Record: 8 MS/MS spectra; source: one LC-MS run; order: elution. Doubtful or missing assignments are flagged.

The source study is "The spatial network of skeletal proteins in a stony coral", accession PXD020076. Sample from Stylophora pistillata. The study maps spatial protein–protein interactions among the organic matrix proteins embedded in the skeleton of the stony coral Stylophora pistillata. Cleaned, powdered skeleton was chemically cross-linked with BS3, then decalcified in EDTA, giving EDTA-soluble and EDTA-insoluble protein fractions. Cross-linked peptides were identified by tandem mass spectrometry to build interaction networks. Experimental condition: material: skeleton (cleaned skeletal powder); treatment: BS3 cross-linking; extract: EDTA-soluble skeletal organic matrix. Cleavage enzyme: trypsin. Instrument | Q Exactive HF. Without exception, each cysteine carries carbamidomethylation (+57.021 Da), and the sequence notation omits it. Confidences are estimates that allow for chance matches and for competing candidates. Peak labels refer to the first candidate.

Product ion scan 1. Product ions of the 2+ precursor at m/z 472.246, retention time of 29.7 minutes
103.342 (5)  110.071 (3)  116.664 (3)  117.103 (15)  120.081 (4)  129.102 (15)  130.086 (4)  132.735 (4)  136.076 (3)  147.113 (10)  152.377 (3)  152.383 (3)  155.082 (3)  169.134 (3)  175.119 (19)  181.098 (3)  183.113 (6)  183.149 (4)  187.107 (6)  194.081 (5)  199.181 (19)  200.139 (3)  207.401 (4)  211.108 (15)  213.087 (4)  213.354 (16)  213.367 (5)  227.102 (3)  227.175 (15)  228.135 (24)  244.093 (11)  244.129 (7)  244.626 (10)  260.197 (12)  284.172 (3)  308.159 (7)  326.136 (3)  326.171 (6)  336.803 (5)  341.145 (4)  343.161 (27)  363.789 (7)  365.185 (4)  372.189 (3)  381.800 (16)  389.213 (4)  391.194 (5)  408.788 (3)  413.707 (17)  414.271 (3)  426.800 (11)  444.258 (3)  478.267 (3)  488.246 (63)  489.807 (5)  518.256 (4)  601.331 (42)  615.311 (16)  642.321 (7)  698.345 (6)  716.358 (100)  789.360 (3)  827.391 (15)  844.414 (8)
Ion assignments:
* 175.12 = y1 +R
* 391.19 = y3 +SE
* 488.25 = y4 +P
* 244.63 = y4^2
* 601.33 = y5 +I
* 716.36 = y6 +D
* 844.41 = y7 +Q
* 228.14 = b2 +VQ
* 343.16 = b3 +D
* 698.35 = y6-H2O
* 827.39 = y7-NH3
* 413.71 = y7-H2O^2
* 211.11 = b2-NH3
* 326.14 = b3-NH3
* 200.14 = a2
* 244.09 = int QD
* 326.17 = int DIP
Best hit: VQDIPSER [fairly high, 95%]
Mods: none | Backbone bonds with an ion: 6 of 7 | Protein match: Thrombospondin-type laminin G domain and EAR repeat-containing protein (TSPEAR, A0A2B4SEF1) | Protein's organism: Stylophora pistillata | Order not shown by the fragments: S6-E7

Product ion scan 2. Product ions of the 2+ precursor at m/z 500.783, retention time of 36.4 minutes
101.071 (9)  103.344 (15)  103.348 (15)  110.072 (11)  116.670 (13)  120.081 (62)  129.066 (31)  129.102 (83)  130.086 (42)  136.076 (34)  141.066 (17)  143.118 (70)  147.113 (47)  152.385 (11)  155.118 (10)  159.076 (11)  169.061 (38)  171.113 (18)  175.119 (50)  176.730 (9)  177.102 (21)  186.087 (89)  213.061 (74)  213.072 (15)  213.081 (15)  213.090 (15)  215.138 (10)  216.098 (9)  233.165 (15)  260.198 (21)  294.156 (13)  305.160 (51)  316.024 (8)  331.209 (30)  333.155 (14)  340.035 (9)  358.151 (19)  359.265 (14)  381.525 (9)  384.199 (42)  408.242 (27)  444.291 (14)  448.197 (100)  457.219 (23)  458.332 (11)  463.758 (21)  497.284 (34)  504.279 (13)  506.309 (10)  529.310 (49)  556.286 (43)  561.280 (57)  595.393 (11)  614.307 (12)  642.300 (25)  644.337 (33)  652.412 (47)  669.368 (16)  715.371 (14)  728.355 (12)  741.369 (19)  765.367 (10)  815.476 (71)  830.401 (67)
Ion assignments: no ion series assigned
Best hit: unassigned

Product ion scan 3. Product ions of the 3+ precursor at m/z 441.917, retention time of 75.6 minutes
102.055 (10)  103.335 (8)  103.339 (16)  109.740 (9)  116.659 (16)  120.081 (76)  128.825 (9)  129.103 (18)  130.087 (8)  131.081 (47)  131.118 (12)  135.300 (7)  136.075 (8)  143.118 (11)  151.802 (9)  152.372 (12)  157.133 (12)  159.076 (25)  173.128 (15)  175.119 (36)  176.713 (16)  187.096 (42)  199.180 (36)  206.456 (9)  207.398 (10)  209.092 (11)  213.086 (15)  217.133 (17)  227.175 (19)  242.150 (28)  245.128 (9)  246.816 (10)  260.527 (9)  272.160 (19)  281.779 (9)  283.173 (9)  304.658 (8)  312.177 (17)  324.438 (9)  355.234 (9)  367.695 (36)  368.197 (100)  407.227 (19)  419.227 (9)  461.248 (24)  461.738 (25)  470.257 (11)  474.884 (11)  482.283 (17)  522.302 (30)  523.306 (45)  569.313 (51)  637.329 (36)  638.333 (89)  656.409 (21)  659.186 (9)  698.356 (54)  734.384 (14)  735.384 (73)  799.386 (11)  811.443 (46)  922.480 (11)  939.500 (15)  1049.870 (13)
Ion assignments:
* 175.12 = y1 +R
* 312.18 = y2 +H
* 482.28 = y4 +AV
* 569.31 = y5 +S
* 698.36 = y6 +E
* 811.44 = y7 +L
* 939.50 = y8 +Q
* 470.26 = y8^2
* 159.08 = b2 +SA
* 272.16 = b3 +L
* 922.48 = y8-NH3
* 461.25 = y8-H2O^2
* 461.74 = y8-NH3^2
* 131.08 = a2
* 355.23 = int LLQ
* 102.06 = immonium E
Best hit: SALLQLESAVHR [high, 99%]
Mods: none | Backbone bonds with an ion: 9 of 11 | Protein match: CUB and zona pellucida-like domain-containing protein 1 (CUZD1, A0A2B4SIR7) | Protein's organism: Stylophora pistillata | Order not shown by the fragments: S1-A2, A9-V10

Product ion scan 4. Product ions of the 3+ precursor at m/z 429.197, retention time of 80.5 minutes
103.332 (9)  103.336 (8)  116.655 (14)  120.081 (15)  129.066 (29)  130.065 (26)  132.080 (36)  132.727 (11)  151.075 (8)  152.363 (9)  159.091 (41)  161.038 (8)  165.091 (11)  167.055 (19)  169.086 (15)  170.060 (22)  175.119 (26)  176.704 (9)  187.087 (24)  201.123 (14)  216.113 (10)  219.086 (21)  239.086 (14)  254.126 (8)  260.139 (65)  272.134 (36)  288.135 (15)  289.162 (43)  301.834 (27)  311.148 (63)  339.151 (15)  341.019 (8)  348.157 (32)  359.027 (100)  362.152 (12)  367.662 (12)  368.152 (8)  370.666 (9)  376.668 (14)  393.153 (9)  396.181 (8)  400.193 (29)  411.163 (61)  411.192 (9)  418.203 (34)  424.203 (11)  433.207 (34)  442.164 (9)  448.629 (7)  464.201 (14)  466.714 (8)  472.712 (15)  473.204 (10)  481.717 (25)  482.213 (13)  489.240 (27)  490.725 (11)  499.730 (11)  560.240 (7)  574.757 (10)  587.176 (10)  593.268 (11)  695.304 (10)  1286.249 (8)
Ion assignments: no ion series assigned
Best hit: unassigned

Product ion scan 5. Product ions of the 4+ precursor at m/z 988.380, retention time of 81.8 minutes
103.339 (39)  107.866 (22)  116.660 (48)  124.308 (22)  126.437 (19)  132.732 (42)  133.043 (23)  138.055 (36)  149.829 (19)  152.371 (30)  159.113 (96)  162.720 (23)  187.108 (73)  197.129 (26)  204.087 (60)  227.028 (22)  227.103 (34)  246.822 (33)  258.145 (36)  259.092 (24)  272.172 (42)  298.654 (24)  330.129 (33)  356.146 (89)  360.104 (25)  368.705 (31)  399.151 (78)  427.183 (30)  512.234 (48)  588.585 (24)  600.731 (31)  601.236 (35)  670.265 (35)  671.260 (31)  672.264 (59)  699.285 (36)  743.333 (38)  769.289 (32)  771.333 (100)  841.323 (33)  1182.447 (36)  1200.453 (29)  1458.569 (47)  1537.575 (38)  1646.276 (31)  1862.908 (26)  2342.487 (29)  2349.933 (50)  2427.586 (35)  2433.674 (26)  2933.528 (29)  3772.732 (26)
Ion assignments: no ion series assigned
Best hit: no peptide assigned

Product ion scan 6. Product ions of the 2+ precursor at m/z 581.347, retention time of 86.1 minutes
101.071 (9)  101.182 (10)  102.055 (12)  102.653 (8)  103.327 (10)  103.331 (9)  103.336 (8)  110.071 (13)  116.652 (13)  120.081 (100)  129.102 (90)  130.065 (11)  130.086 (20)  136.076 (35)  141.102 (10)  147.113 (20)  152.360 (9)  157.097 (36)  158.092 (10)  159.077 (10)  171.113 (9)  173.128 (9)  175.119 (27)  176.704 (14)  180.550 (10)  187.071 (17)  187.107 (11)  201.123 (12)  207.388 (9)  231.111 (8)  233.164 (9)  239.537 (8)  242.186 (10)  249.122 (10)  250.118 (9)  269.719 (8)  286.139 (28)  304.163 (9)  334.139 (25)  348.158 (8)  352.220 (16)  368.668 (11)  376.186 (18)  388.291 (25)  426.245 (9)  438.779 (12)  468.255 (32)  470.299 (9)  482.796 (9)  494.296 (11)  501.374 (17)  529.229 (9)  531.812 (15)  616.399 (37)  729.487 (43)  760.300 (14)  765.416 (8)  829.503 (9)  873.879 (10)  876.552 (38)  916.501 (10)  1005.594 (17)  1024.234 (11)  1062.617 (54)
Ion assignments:
* 147.11 = y1 +K
* 388.29 = y3 +KL
* 501.37 = y4 +L
* 616.40 = y5 +D
* 729.49 = y6 +L
* 876.55 = y7 +F
* 438.78 = y7^2
* 1005.59 = y8 +E
* 1062.62 = y9 +G
* 531.81 = y9^2
* 157.10 = b2 +VG
* 286.14 = b3 +E
* 130.09 = y1-NH3
* 242.19 = y2-H2O
* 494.30 = y8-H2O^2
* 129.10 = a2
* 159.08 = int GE-CO
* 187.07 = int GE
* 334.14 = int GEF
* 376.19 = int FLD
* 470.30 = int LDLK
* 102.06 = immonium E
* 120.08 = immonium F
Best hit: VGEFLDLKLK [high, 99%]
Mods: none | Backbone bonds with an ion: 8 of 9 | Protein match: Uncharacterized protein (AWC38_SpisGene4534, A0A2B4SQ90) | Protein's organism: Stylophora pistillata | Order not shown by the fragments: K8-L9

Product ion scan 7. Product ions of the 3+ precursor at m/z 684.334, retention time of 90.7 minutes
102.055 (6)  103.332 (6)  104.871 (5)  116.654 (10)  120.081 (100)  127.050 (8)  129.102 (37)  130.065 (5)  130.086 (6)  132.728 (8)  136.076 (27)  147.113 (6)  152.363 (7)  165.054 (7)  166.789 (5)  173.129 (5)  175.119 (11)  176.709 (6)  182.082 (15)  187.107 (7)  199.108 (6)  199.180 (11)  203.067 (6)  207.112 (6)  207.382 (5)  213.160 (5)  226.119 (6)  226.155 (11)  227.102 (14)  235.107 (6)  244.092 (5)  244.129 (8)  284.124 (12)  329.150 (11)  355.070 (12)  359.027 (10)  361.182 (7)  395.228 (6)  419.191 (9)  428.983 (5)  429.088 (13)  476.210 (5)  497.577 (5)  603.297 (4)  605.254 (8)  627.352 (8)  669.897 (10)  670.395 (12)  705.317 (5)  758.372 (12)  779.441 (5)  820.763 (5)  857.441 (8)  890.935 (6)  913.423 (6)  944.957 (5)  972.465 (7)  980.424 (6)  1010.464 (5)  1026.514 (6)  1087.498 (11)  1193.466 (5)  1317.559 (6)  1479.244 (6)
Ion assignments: no ion series assigned
Best hit: unidentified

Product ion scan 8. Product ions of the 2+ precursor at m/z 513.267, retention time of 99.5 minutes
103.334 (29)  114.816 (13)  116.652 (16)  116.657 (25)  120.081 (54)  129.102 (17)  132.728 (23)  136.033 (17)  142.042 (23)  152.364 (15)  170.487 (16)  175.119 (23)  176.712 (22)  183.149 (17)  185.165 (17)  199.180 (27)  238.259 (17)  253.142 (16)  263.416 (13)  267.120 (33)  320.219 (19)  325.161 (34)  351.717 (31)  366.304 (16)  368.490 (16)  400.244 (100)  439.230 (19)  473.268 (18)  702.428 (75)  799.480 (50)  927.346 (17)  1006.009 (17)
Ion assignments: no ion series assigned
Best hit: none found